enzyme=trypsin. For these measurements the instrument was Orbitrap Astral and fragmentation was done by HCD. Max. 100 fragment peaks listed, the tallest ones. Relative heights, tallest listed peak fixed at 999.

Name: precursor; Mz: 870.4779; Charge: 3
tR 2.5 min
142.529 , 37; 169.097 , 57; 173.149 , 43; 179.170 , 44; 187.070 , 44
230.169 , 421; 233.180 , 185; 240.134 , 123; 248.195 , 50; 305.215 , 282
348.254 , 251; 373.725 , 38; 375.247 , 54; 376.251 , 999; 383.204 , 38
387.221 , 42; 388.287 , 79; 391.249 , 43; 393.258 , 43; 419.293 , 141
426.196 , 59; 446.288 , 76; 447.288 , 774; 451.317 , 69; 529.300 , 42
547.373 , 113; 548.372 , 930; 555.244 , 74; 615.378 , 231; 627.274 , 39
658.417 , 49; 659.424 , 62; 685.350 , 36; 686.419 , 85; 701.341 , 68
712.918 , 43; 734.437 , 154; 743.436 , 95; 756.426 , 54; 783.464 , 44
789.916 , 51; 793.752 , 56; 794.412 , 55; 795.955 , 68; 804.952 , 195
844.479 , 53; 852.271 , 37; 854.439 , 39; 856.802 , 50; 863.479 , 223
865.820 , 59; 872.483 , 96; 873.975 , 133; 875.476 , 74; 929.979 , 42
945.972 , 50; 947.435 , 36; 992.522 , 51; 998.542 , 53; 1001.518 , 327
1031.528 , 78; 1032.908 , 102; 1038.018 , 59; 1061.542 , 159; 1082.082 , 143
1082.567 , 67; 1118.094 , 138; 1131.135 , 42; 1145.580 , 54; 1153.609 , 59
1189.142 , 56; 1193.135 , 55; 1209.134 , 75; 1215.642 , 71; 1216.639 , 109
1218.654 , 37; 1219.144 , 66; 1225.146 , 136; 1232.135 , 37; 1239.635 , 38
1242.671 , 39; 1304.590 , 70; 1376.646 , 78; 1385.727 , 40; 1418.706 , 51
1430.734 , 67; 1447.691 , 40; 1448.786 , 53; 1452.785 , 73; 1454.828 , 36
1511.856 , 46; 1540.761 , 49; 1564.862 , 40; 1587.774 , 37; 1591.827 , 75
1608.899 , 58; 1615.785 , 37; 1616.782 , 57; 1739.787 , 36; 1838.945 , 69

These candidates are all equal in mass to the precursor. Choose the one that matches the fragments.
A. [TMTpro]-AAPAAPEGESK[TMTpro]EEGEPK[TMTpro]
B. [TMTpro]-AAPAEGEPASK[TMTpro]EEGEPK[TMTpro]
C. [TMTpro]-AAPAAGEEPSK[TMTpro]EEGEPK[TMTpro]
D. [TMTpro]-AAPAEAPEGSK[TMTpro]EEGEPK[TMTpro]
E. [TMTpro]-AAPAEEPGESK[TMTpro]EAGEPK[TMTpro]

[TMTpro]-AAPAAGEEPSK[TMTpro]EEGEPK[TMTpro], labeled C. A count of matched b and y ions gives 16 for A, 14 for B, 20 for C, 14 for D and 8 for E.

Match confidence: 0.99
Peaks accounted for: 169.097 -> internal AP | 187.070 -> internal GE | 240.134 -> internal APA | 305.215 -> whole tag | 348.254 -> a1 | 376.251 -> b1 | 419.293 -> a2 | 426.196 -> internal PAAGE | 447.288 -> b2 | 451.317 -> y1 | 548.372 -> y2 | 555.244 -> internal PAAGEE | 615.378 -> b4 | 658.417 -> a5 | 686.419 -> b5 | 712.918 -> y7++ | 734.437 -> y4 | 743.436 -> b6 | 756.426 -> y8++ | 795.955 -> y9-H2O++ | 804.952 -> y9++ | 844.479 -> a7 | 863.479 -> y5 | 872.483 -> b7 | 873.975 -> b12++ | 875.476 -> internal PSK[TMTpro]EE | 929.979 -> b13-NH3++ | 992.522 -> y6 | 1001.518 -> b8 | 1031.528 -> b15++ | 1082.082 -> y15++ | 1511.856 -> y8 | 1608.899 -> y9